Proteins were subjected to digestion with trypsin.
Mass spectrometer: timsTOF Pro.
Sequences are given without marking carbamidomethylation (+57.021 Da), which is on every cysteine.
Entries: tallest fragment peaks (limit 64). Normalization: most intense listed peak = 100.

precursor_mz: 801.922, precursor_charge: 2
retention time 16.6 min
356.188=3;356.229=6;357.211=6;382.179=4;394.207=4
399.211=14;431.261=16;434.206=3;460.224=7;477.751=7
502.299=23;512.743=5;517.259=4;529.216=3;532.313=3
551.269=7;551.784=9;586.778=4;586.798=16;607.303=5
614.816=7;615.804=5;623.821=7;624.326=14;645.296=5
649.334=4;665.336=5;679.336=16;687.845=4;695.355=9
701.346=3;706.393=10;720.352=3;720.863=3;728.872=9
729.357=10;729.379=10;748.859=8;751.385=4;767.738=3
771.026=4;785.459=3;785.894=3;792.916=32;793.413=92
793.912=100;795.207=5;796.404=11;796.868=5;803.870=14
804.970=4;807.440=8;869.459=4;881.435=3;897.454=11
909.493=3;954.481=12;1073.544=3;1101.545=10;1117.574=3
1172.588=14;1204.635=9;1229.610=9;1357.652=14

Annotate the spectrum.
431.261  y4
502.299  y5
706.393  y7
807.440  y8
1204.635  y12
399.211  b3
624.326  b5
695.355  b6
796.404  b7
897.454  b8
954.481  b9
1101.545  b10
551.269  b10++
1172.588  b11
586.798  b11++
1229.610  b12
1357.652  b13
679.336  b13++
728.872  b14++
356.229  y3-H2O
357.211  y3-NH3
729.379  y14-NH3++
382.179  b3-NH3
607.303  b5-NH3
720.352  b14-NH3++
869.459  a8
1073.544  a10
792.916  p-H2O++
793.413  p-NH3++
793.912  p-NH3++ isotope

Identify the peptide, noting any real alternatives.
QNRPQATTGFAGQVK (confident)